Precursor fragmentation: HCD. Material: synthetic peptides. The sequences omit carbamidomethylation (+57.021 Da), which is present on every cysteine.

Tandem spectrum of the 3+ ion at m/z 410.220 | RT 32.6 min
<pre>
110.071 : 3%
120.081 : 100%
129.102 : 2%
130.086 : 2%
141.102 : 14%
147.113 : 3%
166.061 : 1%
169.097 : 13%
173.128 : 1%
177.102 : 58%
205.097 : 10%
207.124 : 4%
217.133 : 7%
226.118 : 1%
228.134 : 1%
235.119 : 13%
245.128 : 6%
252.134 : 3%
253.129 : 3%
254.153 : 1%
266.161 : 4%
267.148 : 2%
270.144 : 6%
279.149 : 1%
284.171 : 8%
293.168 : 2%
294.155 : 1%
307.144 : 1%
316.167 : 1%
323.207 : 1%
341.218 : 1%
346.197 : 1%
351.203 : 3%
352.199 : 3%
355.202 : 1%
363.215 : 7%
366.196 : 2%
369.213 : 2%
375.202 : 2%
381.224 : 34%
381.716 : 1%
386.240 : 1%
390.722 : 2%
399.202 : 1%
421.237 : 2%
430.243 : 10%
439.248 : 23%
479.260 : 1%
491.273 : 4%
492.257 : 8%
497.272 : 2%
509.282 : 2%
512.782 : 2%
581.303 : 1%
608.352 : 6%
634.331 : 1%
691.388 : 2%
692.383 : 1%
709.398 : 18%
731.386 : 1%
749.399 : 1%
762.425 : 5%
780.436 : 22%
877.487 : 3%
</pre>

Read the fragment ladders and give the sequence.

The precursor sits at m/z 410.220 with charge 3+, so the neutral mass is 1227.638 Da.

y fragments, read from the C-terminus, starting with one water and one proton (19.018):
y1 147.113: +128.095 = K
y2 284.171: +137.058 = H
y3 381.224: +97.053 = P
y4 509.282: +128.058 = Q
y5 608.352: +99.070 = V
y6 709.398: +101.046 = T
y7 780.436: +71.038 = A
y8 877.487: +97.051 = P
Taking the last y ion from MH+ leaves 351.16 = a gap, left open

The steps fix [351.16 Da]PATVQPHK, where a mass stands for residues that they leave open.

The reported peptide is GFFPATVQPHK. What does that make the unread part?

351.16 = GFF (calculated 351.158)
Calculated mass 1227.640 Da; observed 1227.638 Da.

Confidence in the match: 99%
Peaks accounted for:
y1 +K	147.113
y2 +H	284.171
y3 +P	381.224
y4 +Q	509.282
y5 +V	608.352
y6 +T	709.398
y6^2+	355.202
y7 +A	780.436
y7^2+	390.722
y8 +P	877.487
y8^2+	439.248
y8^3+	293.168
y9^2+ +F	512.782
b2 +GF	205.097
y1-H2O	129.102
y1-NH3	130.086
y2-H2O	266.161
y2-NH3	267.148
y3-H2O	363.215
y4-H2O	491.273
y4-NH3	492.257
y6-H2O	691.388
y6-H2O^2+	346.197
y7-H2O	762.425
y7-H2O^2+	381.716
y8-H2O^2+	430.243
a2	177.102
internal PA-CO	141.102
internal PA	169.097
internal PH-CO	207.124
internal FP-CO	217.133
internal QP	226.118
internal VQ	228.134
internal PH	235.119
internal FP	245.128
internal PAT-H2O	252.134
internal PAT	270.144
internal FPA	316.167
internal PATV	369.213
internal PATVQ	497.272
immonium H	110.071
immonium F	120.081